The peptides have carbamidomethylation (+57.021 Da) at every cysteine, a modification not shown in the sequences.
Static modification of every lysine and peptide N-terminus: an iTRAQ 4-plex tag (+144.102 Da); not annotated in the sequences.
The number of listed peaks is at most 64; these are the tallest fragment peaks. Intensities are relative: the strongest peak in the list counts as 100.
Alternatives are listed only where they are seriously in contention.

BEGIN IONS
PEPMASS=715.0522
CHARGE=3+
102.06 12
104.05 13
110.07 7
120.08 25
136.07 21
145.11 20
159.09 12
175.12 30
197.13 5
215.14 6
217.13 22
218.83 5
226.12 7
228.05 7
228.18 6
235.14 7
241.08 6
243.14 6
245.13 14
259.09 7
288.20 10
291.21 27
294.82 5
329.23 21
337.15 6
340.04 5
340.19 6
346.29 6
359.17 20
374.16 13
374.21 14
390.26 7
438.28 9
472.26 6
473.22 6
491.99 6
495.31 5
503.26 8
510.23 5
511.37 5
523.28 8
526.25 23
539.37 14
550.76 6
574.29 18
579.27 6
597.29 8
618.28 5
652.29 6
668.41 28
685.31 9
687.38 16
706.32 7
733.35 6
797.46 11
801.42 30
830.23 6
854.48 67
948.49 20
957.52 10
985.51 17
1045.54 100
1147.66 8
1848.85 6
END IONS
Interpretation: IAPLEEGMLPFNLAEAQR (99%)
Modified residues: only the fixed ones
Elemental formula: C93[13C]3H155N24[15N]O28S
Calculated mass: 2142.1265 Da
Mass error: +3.9 ppm
Matched intensity: 70%
Bonds covered: 14 of 17
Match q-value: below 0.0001
Organism: Mus musculus
Observed mass: 2142.135 Da
Residues whose order the peaks leave open: I1-A2, P3-L4, A16-Q17
Fragment ions:
m/z 102.06: imm. E
m/z 104.05: imm. M
m/z 120.08: imm. F
m/z 145.11: whole tag
m/z 175.12: y1
m/z 215.14: int. LE-CO
m/z 217.13: int. PF-CO
m/z 241.08: int. EE-H2O
m/z 243.14: int. LE
m/z 245.13: int. PF
m/z 259.09: int. EE
m/z 329.23: b2
m/z 340.19: int. PLE
m/z 359.17: int. PFN
m/z 374.21: y3
m/z 472.26: int. LPFN
m/z 503.26: y4
m/z 511.37: a4
m/z 523.28: y9++
m/z 526.25: int. PLEEG
m/z 539.37: b4
m/z 574.29: y5
m/z 668.41: b5
m/z 687.38: y6
m/z 797.46: b6
m/z 801.42: y7
m/z 854.48: b7
m/z 948.49: y8
m/z 957.52: a8
m/z 985.51: b8
m/z 1045.54: y9

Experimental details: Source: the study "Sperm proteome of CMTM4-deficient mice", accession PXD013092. Derived from Mus musculus. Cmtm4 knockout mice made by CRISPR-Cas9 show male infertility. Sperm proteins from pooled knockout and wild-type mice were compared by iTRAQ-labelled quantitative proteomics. Experimental condition: material: sperm; itraq mix: Cmtm4 knockout and wild type. Proteolysis: trypsin. Analysis was carried out on Q Exactive.